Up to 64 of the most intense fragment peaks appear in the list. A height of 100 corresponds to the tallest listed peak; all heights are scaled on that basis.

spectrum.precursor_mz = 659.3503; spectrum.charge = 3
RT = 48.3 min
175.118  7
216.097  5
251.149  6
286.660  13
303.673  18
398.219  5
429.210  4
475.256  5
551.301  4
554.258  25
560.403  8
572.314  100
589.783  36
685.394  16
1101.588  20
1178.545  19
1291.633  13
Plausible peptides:
1) LHFLHATGDDALIPTAQR - 90%
Molecular formula: C88H138N26O26
Monoisotopic mass: 1975.0276 Da
Precursor error: +0.8 ppm
Explained intensity: 81%
Cleavages seen: 8 of 17
Observed mass: 1975.029 Da
Order taken from the database: L1-H2, L4-D10, T15-Q17
Ions assigned: 175.118 [y1] | 251.149 [b2] | 286.660 [y5^2] | 398.219 [b3] | 475.256 [y4] | 554.258 [b10^2] | 572.314 [y5] | 589.783 [b11^2] | 685.394 [y6] | 1178.545 [b11] | 1291.633 [b12]

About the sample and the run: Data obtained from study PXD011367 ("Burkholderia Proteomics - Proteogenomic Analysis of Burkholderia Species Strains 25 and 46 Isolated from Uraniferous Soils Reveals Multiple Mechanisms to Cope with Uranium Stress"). Species of origin: Burkholderia sp. H5.7(2011). Sample details: strain: SRS-46; genome: SAMN08567954; material: cells; treatment: uranyl nitrate; dose: 1000 µM uranium; time: 1 day; medium: 4 M medium with 0.04% yeast extract. The digest was prepared with trypsin. Mass spectrometer used: Q Exactive.